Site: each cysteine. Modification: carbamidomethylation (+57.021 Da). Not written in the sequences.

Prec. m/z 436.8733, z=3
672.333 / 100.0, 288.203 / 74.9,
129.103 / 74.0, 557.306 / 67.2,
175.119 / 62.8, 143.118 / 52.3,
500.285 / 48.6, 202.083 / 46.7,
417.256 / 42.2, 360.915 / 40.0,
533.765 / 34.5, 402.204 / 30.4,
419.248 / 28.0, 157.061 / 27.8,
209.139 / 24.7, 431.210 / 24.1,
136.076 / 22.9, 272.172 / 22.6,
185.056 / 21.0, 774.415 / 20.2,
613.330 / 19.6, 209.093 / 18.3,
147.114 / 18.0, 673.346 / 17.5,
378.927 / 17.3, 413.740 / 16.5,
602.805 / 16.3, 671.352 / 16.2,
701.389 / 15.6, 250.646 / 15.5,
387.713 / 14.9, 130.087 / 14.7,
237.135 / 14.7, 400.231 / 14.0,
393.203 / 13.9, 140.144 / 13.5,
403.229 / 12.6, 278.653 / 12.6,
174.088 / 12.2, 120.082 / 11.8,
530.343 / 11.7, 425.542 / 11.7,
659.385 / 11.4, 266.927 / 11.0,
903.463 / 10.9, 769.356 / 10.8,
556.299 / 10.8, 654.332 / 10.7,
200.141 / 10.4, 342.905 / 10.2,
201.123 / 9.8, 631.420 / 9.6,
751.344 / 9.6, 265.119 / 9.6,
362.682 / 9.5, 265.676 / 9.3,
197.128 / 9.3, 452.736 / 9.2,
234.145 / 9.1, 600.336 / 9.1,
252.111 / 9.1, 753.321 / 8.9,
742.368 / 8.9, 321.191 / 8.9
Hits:
1) HVESNQ[Deamidated]GHFPR, probability 0.95
Molecular formula: C56H81N19O18
Calculated mass: 1307.6007 Da
Matched intensity: 16%
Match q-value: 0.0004
Order not shown by the fragments: H1-V2, E3-N5
Labelled peaks: 120.082 (imm F), 175.119 (y1), 209.139 (a2), 237.135 (b2), 272.172 (y2), 278.653 (y4²⁺), 419.248 (y3), 556.299 (y4), 613.330 (y5), 742.368 (y6), 753.321 (b7)

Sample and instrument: Proteins were proteolysed with trypsin. Fragmentation was carried out by HCD, with LTQ Orbitrap Elite as the instrument.